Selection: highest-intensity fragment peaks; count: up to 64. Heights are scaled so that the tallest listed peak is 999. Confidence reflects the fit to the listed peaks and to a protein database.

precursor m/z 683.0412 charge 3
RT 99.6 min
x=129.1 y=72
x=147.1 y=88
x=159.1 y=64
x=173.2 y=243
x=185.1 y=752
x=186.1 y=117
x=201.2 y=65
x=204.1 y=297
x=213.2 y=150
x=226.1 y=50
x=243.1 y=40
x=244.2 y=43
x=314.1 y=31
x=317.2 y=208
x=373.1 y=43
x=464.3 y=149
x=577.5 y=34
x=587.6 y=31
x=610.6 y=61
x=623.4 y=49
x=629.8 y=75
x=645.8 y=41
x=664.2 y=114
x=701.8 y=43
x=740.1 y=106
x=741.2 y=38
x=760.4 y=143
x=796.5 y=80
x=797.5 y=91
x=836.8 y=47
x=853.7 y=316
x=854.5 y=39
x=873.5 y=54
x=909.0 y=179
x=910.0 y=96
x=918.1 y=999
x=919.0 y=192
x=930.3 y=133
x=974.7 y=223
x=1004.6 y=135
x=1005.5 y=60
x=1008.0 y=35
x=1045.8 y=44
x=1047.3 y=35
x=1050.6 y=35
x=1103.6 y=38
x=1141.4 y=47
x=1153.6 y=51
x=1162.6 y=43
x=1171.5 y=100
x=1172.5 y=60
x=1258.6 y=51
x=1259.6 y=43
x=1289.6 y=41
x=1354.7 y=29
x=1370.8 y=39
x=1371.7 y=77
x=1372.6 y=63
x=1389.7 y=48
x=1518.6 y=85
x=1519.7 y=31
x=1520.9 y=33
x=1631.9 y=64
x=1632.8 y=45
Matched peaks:
y1 +K: 147.1
y2 +G: 204.1
y3 +L: 317.2
y3++: 159.1
y4 +F: 464.3
y6 +SL: 664.2
y13++: 740.1
y14++ +L: 796.5
y15++ +N: 853.7
y16++ +E: 918.1
y17++ +I: 974.7
b2 +VI: 213.2
y1-H2O: 129.1
y11-H2O: 1258.6
y11-H2O++: 629.8
y16-H2O++: 909.0
a2: 185.1
a3: 314.1
y11-H2O M+1: 1259.6
Candidate: VIENLDSLRDLDSLFLGK (secure, 99%)
PTMs: none
Theoretical neutral mass: 2046.0997 Da
Explained intensity: 58%
Bond coverage: 10 of 17
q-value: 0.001
Protein match: Protein phosphatase 1 regulatory subunit 7 (ppp1r7.L, A0A974CW24)
Protein positions: 221-238
Species: Xenopus laevis
Observed mass: 2046.102 Da
Stretches of unproven order: D6-D12, S13-L14

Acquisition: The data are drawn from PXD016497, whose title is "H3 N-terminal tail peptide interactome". This sample is of Xenopus laevis origin. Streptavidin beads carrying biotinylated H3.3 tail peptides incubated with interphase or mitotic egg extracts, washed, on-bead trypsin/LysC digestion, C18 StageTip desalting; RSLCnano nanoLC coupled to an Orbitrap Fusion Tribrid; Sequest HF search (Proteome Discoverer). Experimental condition: material: egg extract; extract: biotinylated H3.3 N-terminal tail peptide pull-down, streptavidin beads. Protease used: trypsin. Fragmentation type: HCD. Expect fragment mass errors of up to 0.5 m/z.